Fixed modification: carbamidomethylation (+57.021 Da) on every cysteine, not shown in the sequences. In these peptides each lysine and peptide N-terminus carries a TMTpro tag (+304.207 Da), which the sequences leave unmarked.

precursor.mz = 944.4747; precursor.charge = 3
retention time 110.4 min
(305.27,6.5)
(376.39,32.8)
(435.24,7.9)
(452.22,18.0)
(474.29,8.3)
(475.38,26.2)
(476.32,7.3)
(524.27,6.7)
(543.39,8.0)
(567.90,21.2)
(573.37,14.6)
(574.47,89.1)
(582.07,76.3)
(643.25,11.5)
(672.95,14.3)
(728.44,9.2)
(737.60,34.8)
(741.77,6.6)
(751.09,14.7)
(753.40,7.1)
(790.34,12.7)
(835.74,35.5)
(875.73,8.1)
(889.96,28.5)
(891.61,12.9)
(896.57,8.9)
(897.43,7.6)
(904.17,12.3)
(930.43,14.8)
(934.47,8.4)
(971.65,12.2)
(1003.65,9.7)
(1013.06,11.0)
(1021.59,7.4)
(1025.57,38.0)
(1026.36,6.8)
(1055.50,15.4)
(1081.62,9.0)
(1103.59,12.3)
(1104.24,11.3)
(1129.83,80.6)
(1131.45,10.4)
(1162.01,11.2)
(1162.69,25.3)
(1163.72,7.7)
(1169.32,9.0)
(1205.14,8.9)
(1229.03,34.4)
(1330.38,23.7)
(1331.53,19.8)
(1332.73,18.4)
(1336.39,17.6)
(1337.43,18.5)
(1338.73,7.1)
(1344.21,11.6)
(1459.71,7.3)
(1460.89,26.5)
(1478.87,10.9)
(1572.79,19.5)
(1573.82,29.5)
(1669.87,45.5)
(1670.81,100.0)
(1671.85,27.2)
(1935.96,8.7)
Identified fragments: 643.25 y4, 790.34 y5 +F, 891.61 y6 +T, 1459.71 y10, 1572.79 y11 +L, 1669.87 y12 +P, 835.74 y12(2+), 904.17 y13(2+) +H, 1935.96 y14 +E, 1129.83 y18(2+), 753.40 y18(3+), 1229.03 y20(2+) +VV, 376.39 b1 +A, 475.38 b2 +V, 574.47 b3 +V, 728.44 b5 +PG, 896.57 b7 +PA, 1025.57 b8 +E, 1162.69 b9 +H, 582.07 b9(2+), 751.09 b12(2+) +PLQ, 889.96 b14(2+) +YN, 1021.59 b16(2+) +YT, 476.32 b2 isotope, 1163.72 b9 isotope
Top hit: AVVPGPAEHPLQYNYTFW[Dioxidation]YSR (probable)
Mods: dioxidation on W18; Elemental formula: C127[13C]7H188N30[15N]2O36; Calculated monoisotopic mass: 2830.4040 Da; Error: -0.6 ppm; Share of listed intensity explained: 51%; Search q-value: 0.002; Residues whose order the peaks leave open: P4-G5, P6-A7, Y13-N14, W18-R21

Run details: Taxon: Homo sapiens. Sample details: strain: HEK293T; material: cell lysate, soluble fraction after heating; treatment: thermal gradient 42-62 °C (PISA); fraction: 2. Digestion enzyme: trypsin. Instrument = Orbitrap Eclipse; fragmentation = CID. Expect fragment mass errors of up to 0.5 m/z.